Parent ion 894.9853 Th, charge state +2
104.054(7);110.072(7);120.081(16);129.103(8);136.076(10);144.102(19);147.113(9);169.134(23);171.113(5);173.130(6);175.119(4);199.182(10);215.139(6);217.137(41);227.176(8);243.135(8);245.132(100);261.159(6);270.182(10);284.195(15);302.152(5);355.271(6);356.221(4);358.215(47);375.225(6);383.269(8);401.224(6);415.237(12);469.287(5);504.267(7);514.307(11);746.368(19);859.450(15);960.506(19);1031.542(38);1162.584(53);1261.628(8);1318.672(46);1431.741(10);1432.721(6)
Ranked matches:
1) LMLLGVMATINQELDK (99%)
Molecular formula: C78H137N19O24S2
Calculated mass: 1787.9525 Da
Error: +2.0 ppm
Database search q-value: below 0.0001
Protein match: Translation initiation factor IF-2 (infB, P17889)
Location: 163-178
Organism: Bacillus subtilis
Observed mass: 1787.956 Da
Order not fixed by the main ion series: L1-M2, N11-Q12, L14-D15
Assignments:
104.054(7) "immonium M";110.072(7) "none";120.081(16) "none";129.103(8) "y_1-H2O";136.076(10) "none";144.102(19) "none";147.113(9) "y_1";169.134(23) "none";171.113(5) "int. LG";173.130(6) "none";175.119(4) "none";199.182(10) "int. LL-CO";215.139(6) "int. TI";217.137(41) "a_2";227.176(8) "int. LL";243.135(8) "int. EL";245.132(100) "b_2";261.159(6) "none";270.182(10) "int. LGV";284.195(15) "int. LLG";302.152(5) "int. VMA";355.271(6) "none";356.221(4) "none";358.215(47) "b_3";375.225(6) "y_3";383.269(8) "int. LLGV";401.224(6) "int. LGVM";415.237(12) "int. MLLG";469.287(5) "none";504.267(7) "y_4";514.307(11) "none";746.368(19) "y_6";859.450(15) "y_7";960.506(19) "y_8";1031.542(38) "y_9";1162.584(53) "y_10";1261.628(8) "y_11";1318.672(46) "y_12";1431.741(10) "y_13";1432.721(6) "none"

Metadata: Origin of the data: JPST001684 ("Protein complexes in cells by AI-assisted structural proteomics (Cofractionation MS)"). The sample was prepared from Bacillus subtilis subsp. subtilis str. 168. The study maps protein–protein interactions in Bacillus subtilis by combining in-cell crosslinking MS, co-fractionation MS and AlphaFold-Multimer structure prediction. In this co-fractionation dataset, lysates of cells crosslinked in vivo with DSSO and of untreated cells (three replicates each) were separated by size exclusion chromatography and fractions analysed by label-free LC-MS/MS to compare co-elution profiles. The sample: strain: 168. The digesting enzyme was trypsin. The instrument in this experiment was Q Exactive.